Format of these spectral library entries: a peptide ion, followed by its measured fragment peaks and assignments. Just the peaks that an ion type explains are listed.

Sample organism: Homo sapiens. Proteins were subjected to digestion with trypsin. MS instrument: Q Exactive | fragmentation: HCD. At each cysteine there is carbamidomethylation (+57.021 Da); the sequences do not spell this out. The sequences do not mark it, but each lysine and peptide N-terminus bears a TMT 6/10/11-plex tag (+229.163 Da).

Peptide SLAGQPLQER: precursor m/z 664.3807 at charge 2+
[158.092,12] y1-NH3
[175.119,52] y1
[230.170,82] cleaved tag
[289.207,20] a1
[317.203,37] b1
[339.202,14] QPL internal
[402.291,14] a2
[415.193,5] y3-NH3
[430.287,19] b2
[501.324,30] b3
[558.346,23] b4
[625.326,19] y5-NH3
[642.356,27] y5
[658.412,26] a5
[686.403,100] b5
[827.439,12] y7
[896.543,18] b7
[898.477,30] y8
[1011.558,16] y9
Confidence: firm